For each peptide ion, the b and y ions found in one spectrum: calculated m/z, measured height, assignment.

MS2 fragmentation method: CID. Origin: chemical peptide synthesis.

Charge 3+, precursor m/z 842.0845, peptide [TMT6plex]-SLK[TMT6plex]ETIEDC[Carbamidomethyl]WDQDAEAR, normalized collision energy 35
{246.156, 8} "y2"
{317.202, 3} "b1"
{345.164, 1} "y6^2"
{375.199, 2} "y3"
{394.276, 5} "b3^2"
{402.678, 2} "y7^2"
{430.286, 3} "b2"
{446.236, 31} "y4"
{458.797, 17} "b4^2"
{495.717, 5} "y8^2"
{509.321, 24} "b5^2"
{561.263, 5} "y5"
{565.863, 17} "b6^2"
{630.384, 32} "b7^2"
{633.246, 2} "y10^2"
{687.898, 94} "b8^2"
{689.321, 41} "y6"
{697.768, 3} "y11^2"
{754.310, 4} "y12^2"
{767.913, 23} "b9^2"
{787.544, 22} "b3"
{804.348, 22} "y7"
{860.953, 8} "b10^2"
{869.355, 33} "y14^2"
{916.587, 6} "b4"
{918.466, 100} "b11^2"
{982.495, 12} "b12^2"
{990.428, 14} "y8"
{1017.634, 13} "b5"
{1040.009, 85} "b13^2"
{1047.984, 6} "y15^2"
{1075.527, 9} "b14^2"
{1104.526, 5} "y16^2"
{1130.719, 11} "b6"
{1140.049, 38} "b15^2"
{1150.458, 44} "y9"
{1175.567, 20} "b16^2"
{1259.761, 3} "b7"
{1265.485, 13} "y10"
{1374.788, 5} "b8"
{1394.528, 9} "y11"
{1507.612, 6} "y12"
{1534.819, 1} "b9"
{1608.659, 4} "y13"
{1737.702, 2} "y14"

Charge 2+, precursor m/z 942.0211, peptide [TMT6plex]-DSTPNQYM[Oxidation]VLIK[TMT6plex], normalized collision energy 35
{345.197, 32} "b1"
{376.276, 100} "y1"
{432.229, 23} "b2"
{489.360, 46} "y2"
{506.309, 4} "y6^2"
{533.277, 68} "b3"
{570.338, 2} "y7^2"
{602.444, 51} "y3"
{630.330, 2} "b4"
{675.886, 12} "y9^2"
{701.512, 20} "y4"
{726.410, 3} "y10^2"
{744.373, 15} "b5"
{769.926, 2} "y11^2"
{848.548, 15} "y5"
{872.431, 32} "b6"
{1011.611, 11} "y6"
{1035.495, 19} "b7"
{1139.670, 6} "y7"
{1182.530, 11} "b8"
{1253.713, 6} "y8"
{1281.598, 17} "b9"
{1350.765, 68} "y9"
{1394.682, 22} "b10"
{1451.813, 3} "y10"
{1507.766, 62} "b11"
{1538.845, 17} "y11"

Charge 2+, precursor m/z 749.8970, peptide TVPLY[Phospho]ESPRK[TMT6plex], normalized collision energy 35
{376.276, 2} "y1"
{601.313, 5} "y7^2"
{629.430, 3} "y3"
{649.839, 100} "y8^2"
{699.373, 2} "y9^2"
{716.462, 3} "y4"
{845.504, 1} "y5"
{1123.518, 1} "b9"
{1298.671, 3} "y8"

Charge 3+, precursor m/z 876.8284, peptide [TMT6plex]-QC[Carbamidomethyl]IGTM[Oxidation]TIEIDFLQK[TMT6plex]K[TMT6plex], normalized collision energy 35
{358.229, 13} "b1"
{367.270, 4} "y2^2"
{376.276, 32} "y1"
{431.300, 10} "y3^2"
{487.842, 10} "y4^2"
{518.259, 15} "b2"
{561.376, 100} "y5^2"
{618.889, 16} "y6^2"
{631.344, 26} "b3"
{675.431, 25} "y7^2"
{688.365, 10} "b4"
{733.534, 24} "y2"
{739.953, 12} "y8^2"
{789.413, 19} "b5"
{796.495, 15} "y9^2"
{847.019, 21} "y10^2"
{861.592, 34} "y3"
{920.536, 4} "y11^2"
{936.448, 10} "b6"
{974.676, 12} "y4"
{999.571, 22} "y13^2"
{1037.496, 9} "b7"
{1056.113, 7} "y14^2"
{1121.745, 13} "y5"
{1127.105, 16} "b15^2"
{1136.128, 15} "y15^2"
{1150.580, 7} "b8"
{1236.772, 72} "y6"
{1279.622, 9} "b9"
{1349.856, 6} "y7"
{1392.706, 3} "b10"
{1478.898, 6} "y8"
{1507.733, 21} "b11"
{1591.982, 3} "y9"
{1693.030, 1} "y10"

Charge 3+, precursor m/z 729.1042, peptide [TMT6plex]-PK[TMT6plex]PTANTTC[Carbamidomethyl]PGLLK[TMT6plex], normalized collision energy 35
{342.744, 4} "b2^2"
{376.276, 24} "y1"
{378.763, 9} "y5^2"
{441.794, 5} "b4^2"
{458.778, 8} "y6^2"
{477.313, 7} "b5^2"
{489.360, 32} "y2"
{534.334, 16} "b6^2"
{584.858, 25} "b7^2"
{602.444, 10} "y3"
{616.847, 1} "y9^2"
{635.382, 37} "b8^2"
{652.366, 2} "y10^2"
{659.465, 18} "y4"
{684.481, 11} "b2"
{702.890, 9} "y11^2"
{715.397, 66} "b9^2"
{756.518, 100} "y5"
{763.924, 1} "b10^2"
{792.434, 22} "b11^2"
{848.976, 23} "b12^2"
{882.581, 1} "b4"
{905.518, 15} "b13^2"
{916.549, 20} "y6"
{930.045, 1} "y13^2"
{953.618, 3} "b5"
{1017.596, 9} "y7"
{1067.661, 4} "b6"
{1118.644, 3} "y8"
{1168.709, 4} "b7"
{1232.687, 2} "y9"
{1269.757, 6} "b8"
{1303.724, 1} "y10"
{1429.787, 5} "b9"
{1501.825, 2} "y12"

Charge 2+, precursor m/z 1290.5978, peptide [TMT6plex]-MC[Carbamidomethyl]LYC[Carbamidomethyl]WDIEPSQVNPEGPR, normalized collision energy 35
{458.236, 1} "y4"
{521.241, 6} "b2"
{555.289, 5} "y5"
{634.325, 7} "b3"
{669.331, 5} "y6"
{768.400, 4} "y7"
{797.389, 10} "b4"
{896.458, 3} "y8"
{957.419, 9} "b5"
{983.490, 2} "y9"
{1080.543, 63} "y10"
{1143.499, 7} "b6"
{1209.586, 16} "y11"
{1258.526, 100} "b7"
{1322.670, 39} "y12"
{1371.610, 17} "b8"
{1437.697, 11} "y13"
{1500.652, 45} "b9"
{1597.705, 1} "b10"
{1623.776, 9} "y14"
{1684.737, 1} "b11"
{1783.807, 12} "y15"
{1812.796, 3} "b12"
{1911.864, 5} "b13"
{1946.870, 7} "y16"

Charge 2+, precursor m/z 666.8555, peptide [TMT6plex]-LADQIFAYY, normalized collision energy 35
{345.145, 24} "y2"
{416.182, 5} "y3"
{563.250, 14} "y4"
{657.377, 17} "b4"
{770.461, 19} "b5"
{917.529, 14} "b6"
{988.567, 100} "b7"
{990.457, 2} "y8"
{1151.630, 7} "b8"

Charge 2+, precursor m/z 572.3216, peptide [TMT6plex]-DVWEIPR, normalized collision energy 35
{175.119, 6} "y1"
{272.172, 9} "y2"
{345.197, 23} "b1"
{385.256, 51} "y3"
{444.266, 12} "b2"
{514.298, 4} "y4"
{630.345, 14} "b3"
{700.378, 16} "y5"
{759.387, 100} "b4"
{799.446, 31} "y6"
{872.472, 42} "b5"
{969.524, 5} "b6"

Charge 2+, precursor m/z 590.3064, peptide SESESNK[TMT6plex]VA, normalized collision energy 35
{189.123, 2} "y2"
{217.082, 3} "b2"
{304.114, 2} "b3"
{433.157, 2} "b4"
{482.269, 13} "y7^2"
{496.248, 38} "b7^2"
{520.189, 2} "b5"
{546.381, 100} "y3"
{634.231, 2} "b6"
{660.424, 4} "y4"
{747.456, 7} "y5"
{876.499, 2} "y6"
{963.531, 4} "y7"
{991.489, 6} "b7"

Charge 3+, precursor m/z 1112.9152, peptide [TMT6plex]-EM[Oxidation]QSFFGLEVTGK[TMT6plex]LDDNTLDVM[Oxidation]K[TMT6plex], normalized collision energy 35
{622.380, 27} "y3"
{951.538, 9} "y6"
{962.527, 9} "y13^2"
{965.013, 18} "b13^2"
{1012.061, 9} "y14^2"
{1065.581, 45} "y7"
{1072.497, 18} "b7"
{1076.582, 27} "y15^2"
{1079.069, 73} "b15^2"
{1136.582, 55} "b16^2"
{1161.635, 18} "y17^2"
{1180.608, 27} "y8"
{1235.169, 9} "y18^2"
{1295.635, 9} "y9"
{1300.670, 18} "b19^2"
{1308.703, 9} "y19^2"
{1314.624, 9} "b9"
{1352.219, 9} "y20^2"
{1358.183, 100} "b20^2"
{1407.717, 18} "b21^2"
{1408.719, 9} "y10"

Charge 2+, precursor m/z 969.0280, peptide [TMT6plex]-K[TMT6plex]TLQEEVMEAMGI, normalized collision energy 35
{587.428, 1} "b1"
{594.355, 10} "b6^2"
{643.890, 17} "b7^2"
{709.410, 15} "b8^2"
{773.931, 57} "b9^2"
{801.560, 3} "b3"
{809.450, 100} "b10^2"
{874.970, 22} "b11^2"
{903.481, 20} "b12^2"
{929.618, 2} "b4"
{1058.661, 2} "b5"
{1187.704, 3} "b6"
{1286.772, 5} "b7"
{1417.812, 3} "b8"
{1546.855, 2} "b9"